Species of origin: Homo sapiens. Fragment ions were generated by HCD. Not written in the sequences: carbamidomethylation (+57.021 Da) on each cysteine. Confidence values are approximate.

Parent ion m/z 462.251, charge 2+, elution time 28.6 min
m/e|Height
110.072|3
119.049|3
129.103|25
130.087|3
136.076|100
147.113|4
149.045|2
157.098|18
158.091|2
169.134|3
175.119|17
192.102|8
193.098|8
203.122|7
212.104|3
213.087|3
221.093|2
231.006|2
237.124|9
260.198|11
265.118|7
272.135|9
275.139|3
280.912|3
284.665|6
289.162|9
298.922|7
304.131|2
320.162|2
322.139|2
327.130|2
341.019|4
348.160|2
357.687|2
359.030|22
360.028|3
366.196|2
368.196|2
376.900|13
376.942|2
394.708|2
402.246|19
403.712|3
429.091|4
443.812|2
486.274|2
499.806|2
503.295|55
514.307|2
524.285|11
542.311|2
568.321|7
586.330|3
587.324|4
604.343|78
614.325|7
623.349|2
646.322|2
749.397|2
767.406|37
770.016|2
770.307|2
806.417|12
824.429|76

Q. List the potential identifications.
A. VGYTTLNR
Confidence: 0.99
Not ruled out: none

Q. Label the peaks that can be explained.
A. 129.103 = a2, 136.076 = imm(Y), 157.098 = b2, 158.091 = y1-NH3, 175.119 = y1, 193.098 = int. GY-CO, 221.093 = int. GY, 237.124 = int. YT-CO, 265.118 = int. YT, 272.135 = y2-NH3, 289.162 = y2, 304.131 = int. GYT-H2O, 320.162 = b3, 322.139 = int. GYT, 402.246 = y3, 403.712 = y7-H2O 2+, 503.295 = y4, 586.330 = y5-H2O, 604.343 = y5, 767.406 = y6, 806.417 = y7-H2O, 824.429 = y7

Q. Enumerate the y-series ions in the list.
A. y1, y2, y3, y4, y5, y6 and y7.

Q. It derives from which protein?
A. N-chimaerin (CHN1, P15882), residues 146 to 153.

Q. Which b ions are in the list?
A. b2 and b3.

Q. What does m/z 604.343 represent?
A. That's y5 at m/z 604.343, in other words the last 5 residues (TTLNR), charge 1+.